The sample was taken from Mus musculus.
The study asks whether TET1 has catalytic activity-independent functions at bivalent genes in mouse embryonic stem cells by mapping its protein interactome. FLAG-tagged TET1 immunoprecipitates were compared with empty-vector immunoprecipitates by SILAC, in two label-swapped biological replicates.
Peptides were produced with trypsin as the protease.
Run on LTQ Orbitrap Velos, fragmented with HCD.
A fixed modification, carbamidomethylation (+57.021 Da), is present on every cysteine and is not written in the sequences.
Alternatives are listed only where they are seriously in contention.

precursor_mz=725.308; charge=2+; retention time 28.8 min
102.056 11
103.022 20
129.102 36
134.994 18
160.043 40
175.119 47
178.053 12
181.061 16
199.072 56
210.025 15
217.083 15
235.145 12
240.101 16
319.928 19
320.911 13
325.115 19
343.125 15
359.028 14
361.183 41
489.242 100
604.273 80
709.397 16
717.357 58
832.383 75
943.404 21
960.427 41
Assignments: 175.12 y1 +R, 361.18 y3 +GE, 489.24 y5 +GA, 604.27 y6 +D, 717.36 y7 +L, 832.38 y8 +D, 960.43 y9 +Q, 217.08 b2 +ES, 943.40 y9-NH3, 199.07 b2-H2O, 343.13 b4-H2O, 102.06 a1
Suggested sequence: ESGSEQDLDGAGER, firm, 99%
Modified residues: none
Theoretical neutral mass: 1448.6015 Da
Matched intensity: 68%
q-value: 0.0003
Organism: Mus musculus
Precursor neutral mass: 1448.601 Da
Residues the ladder does not order: E1-S2, G3-E5, G10-A11, G12-E13